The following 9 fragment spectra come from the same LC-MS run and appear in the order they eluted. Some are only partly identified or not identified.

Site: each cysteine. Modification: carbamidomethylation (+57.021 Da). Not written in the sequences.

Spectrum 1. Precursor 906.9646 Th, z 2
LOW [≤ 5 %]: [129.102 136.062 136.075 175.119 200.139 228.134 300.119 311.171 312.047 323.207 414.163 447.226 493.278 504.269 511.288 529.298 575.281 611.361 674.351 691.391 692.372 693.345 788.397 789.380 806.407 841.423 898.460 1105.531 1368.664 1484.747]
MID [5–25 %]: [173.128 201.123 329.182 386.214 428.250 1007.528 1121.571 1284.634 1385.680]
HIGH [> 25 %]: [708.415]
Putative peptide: SIQVTYNPSDPPKPNR
P(correct): 75%
Matched peaks:
ion	m/z
imm. Y	136.075
a2	173.128
y1	175.119
QV-CO internal	200.139
b2	201.123
QV internal	228.134
PSD internal	300.119
b3-H2O	311.171
PPK internal	323.207
b3	329.182
y3	386.214
NPSD internal	414.163
b4	428.250
y8-NH3^2	447.226
y9^2	504.269
b5-H2O	511.288
b5	529.298
y5	611.361
b6-H2O	674.351
y6-NH3	691.391
y12^2	693.345
y6	708.415
b7-H2O	788.397
b7-NH3	789.380
b7	806.407
precursor-NH3^2	898.460
y9	1007.528
y10	1121.571
y11	1284.634
y12-NH3	1368.664
y12	1385.680
y13	1484.747

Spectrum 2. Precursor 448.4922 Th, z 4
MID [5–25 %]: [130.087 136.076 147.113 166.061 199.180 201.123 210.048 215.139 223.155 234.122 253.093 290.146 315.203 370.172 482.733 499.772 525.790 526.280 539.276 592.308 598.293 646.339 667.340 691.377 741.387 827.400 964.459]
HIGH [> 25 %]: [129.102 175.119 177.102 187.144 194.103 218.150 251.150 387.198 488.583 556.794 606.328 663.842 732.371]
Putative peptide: TLIHDVNTRPSGIPDR
P(correct): 75%
Matched peaks:
ion	m/z
y1	175.119
a2	187.144
y3^2	194.103
b2	215.139
IH-CO internal	223.155
IH internal	251.150
HD internal	253.093
y2	290.146
y3-NH3	370.172
y3	387.198
y13^3	488.583
y9^2	499.772
b9^2	525.790
y14^3	526.280
y10^2	556.794
y11^2	606.328
b12^2	646.339
y12^2	663.842
y13^2	732.371
y7	741.387

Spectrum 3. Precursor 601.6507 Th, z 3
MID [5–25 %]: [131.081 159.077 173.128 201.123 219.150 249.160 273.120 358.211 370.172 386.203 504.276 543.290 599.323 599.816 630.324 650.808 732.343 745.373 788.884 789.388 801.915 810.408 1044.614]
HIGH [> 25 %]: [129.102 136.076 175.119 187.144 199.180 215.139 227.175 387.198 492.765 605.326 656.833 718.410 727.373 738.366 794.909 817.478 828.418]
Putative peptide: LLIYDNDKTPSGVPDR
P(correct): 75%
Matched peaks:
ion	m/z
imm. Y	136.076
y1	175.119
a2	199.180
b2	227.175
y2-NH3	273.120
y3-NH3	370.172
y3	387.198
y5	543.290
y6	630.324
y12^2	650.808
y7	727.373
y13^2	732.343
y14^2	788.884
y14^2 M+1	789.388
y8-H2O	810.408
y8	828.418

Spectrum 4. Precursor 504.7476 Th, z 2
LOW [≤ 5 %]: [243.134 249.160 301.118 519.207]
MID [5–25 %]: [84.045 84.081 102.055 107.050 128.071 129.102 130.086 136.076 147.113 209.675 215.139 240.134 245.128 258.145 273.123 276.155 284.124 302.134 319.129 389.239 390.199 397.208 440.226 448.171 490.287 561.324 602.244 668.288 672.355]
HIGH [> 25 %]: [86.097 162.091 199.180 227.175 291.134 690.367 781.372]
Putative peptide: [+26.0157]-EYEATLEK
P(correct): 85%
Matched peaks:
ion	m/z
imm. E-H2O	84.045
imm. K-NH3	84.081
imm. L/I	86.097
imm. E	102.055
a1	128.071
y1-H2O	129.102
y1-NH3	130.086
imm. Y	136.076
y1	147.113
TL internal	215.139
LE internal	243.134
y2-H2O	258.145
y2	276.155
EAT-H2O internal	284.124
a2	291.134
b2-H2O	301.118
EAT internal	302.134
b2	319.129
y3	389.239
b3	448.171
y4	490.287
b4	519.207
y5	561.324
b5-H2O	602.244
y6-H2O	672.355
y6	690.367

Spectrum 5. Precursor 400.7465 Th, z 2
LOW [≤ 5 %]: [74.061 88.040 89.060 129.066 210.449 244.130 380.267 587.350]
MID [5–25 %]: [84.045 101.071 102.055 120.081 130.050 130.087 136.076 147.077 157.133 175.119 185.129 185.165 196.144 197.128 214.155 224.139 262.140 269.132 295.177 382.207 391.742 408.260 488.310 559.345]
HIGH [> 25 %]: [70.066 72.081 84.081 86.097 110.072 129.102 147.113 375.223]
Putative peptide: QLAILDK
P(correct): 95%
Matched peaks:
ion	m/z
imm. Q-NH3	84.045
imm. K-NH3	84.081
imm. L/I	86.097
imm. D	88.040
a1	101.071
y1-H2O	129.102
y1-NH3	130.087
y1	147.113
LA-CO internal	157.133
LA internal	185.129
a2	214.155
b2-H2O	224.139
y2-H2O	244.130
y2	262.140
b3-H2O	295.177
y3	375.223
precursor-H2O^2	391.742
b4-H2O	408.260
y4	488.310
y5	559.345

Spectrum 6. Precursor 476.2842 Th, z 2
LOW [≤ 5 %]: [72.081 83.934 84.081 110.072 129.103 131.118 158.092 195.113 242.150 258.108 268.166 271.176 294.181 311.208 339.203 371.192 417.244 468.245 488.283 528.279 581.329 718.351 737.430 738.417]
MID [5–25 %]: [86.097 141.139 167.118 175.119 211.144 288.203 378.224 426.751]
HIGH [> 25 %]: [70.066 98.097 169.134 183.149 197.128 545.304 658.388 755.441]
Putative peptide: [+26.0157]-VAPLGAELR
P(correct): 55%
Matched peaks:
ion	m/z
imm. P	70.066
imm. V	72.081
imm. L/I	86.097
a1	98.097
y1-NH3	158.092
a2	169.134
y1	175.119
PL-CO internal	183.149
b2	197.128
PL internal	211.144
LGA internal	242.150
GAE internal	258.108
PLG internal	268.166
y2-NH3	271.176
y2	288.203
b3	294.181
APLG internal	339.203
LGAE internal	371.192
y7^2	378.224
y3	417.244
PLGAE internal	468.245
y4	488.283
y5-NH3	528.279
y5	545.304
PLGAEL internal	581.329
y6	658.388
y7-H2O	737.430
y7-NH3	738.417
y7	755.441

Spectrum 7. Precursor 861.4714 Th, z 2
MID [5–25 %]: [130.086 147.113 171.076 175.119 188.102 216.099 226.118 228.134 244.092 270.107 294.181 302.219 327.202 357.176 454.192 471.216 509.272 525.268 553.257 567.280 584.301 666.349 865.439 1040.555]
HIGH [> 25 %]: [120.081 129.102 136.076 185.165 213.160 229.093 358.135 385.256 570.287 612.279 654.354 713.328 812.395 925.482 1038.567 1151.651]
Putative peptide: AAGQELLLELEKNHR at M+1
P(correct): 90%
Matched peaks:
ion	m/z
y1	175.119
b6-NH3	553.257
b6	570.287
b7-NH3	666.349
y9	1151.651

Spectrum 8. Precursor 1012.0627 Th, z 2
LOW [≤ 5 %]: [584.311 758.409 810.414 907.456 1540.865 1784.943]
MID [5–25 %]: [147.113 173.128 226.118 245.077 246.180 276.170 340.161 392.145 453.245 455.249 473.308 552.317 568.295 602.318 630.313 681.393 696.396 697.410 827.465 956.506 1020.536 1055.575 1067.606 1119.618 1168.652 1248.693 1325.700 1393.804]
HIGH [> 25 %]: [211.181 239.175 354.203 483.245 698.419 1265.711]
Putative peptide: [+26.0157]-VLDEFKPLVEEPQNLVK
P(correct): 90%
Matched peaks:
ion	m/z
y1	147.113
a2	211.181
PQ internal	226.118
b2	239.175
DE internal	245.077
y2	246.180
FK internal	276.170
PQN internal	340.161
b3	354.203
DEF internal	392.145
PQNL internal	453.245
a4	455.249
y4	473.308
b4	483.245
PQNLV internal	552.317
PLVEE internal	568.295
a5	602.318
b5	630.313
y6-NH3	681.393
y12^2	697.410
y6	698.419
b6	758.409
y7	827.465
y8	956.506
y9	1055.575
b9	1067.606
y10	1168.652
y11-NH3	1248.693
y11	1265.711
b11	1325.700
y12	1393.804
y13	1540.865
y15	1784.943

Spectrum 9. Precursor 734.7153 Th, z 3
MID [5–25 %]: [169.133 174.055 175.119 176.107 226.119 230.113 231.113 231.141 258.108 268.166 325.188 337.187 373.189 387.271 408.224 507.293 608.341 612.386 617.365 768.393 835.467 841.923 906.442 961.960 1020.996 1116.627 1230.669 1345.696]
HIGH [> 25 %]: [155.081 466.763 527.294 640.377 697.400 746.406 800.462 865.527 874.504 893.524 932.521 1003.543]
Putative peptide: LREQIGPVTQEFWDNLEK
P(correct): 45%
Matched peaks:
ion	m/z
IGP internal	268.166
b4	527.294
a5	612.386
b5	640.377
b6	697.400
b14-NH3^2	841.923
a8	865.527
b8	893.524

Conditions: organism=Ursus arctos arctos. Sample conditions: material: blood plasma (EDTA); extract: 50K MWCO filter permeate. Digest: trypsin. Measured on Q Exactive HF (HCD).